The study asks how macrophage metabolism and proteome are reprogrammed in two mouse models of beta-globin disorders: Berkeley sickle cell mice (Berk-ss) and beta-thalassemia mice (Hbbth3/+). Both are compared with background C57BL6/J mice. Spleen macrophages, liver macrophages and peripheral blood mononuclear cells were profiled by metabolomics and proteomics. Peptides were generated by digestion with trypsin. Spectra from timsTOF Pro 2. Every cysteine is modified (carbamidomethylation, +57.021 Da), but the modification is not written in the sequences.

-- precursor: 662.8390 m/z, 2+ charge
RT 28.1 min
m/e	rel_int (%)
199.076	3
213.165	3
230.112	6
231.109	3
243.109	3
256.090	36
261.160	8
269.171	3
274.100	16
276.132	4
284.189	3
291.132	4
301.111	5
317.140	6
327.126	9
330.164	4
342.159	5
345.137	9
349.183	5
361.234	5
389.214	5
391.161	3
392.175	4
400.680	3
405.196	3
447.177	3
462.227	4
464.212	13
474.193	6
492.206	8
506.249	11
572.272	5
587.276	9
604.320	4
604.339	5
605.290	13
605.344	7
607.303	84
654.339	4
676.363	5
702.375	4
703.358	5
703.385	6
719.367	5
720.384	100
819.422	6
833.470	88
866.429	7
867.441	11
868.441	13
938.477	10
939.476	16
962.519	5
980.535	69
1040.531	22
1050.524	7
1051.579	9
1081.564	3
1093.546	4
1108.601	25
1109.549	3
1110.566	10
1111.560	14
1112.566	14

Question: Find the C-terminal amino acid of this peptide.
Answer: Arginine, symbol R.

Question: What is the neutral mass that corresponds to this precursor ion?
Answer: Neutral mass = 2 × (m/z − 1.00728) = 1323.663 Da.

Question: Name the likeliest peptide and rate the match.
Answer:
#1 DTGAFLITTTER: high

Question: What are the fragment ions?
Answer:
720.384: y6
833.470: y7
607.303: y5
980.535: y8
256.090: b3-H2O
1108.601: y10
274.100: b3
605.290: b6
464.212: a5
506.249: y4
1051.579: y9
587.276: b6-H2O
327.126: b4-H2O
345.137: b4
492.206: b5
261.160: internal FL
230.112: internal TGA
819.422: b8
474.193: b5-H2O
703.358: y6-NH3
389.214: internal GAFL
962.519: y8-H2O
702.375: y6-H2O
276.132: internal GAF
Further peaks fit a co-eluting peptide: VLATAFDTTLGGR (2+), giving y6 604.339, y7 719.367, y8 866.429, y11 1109.549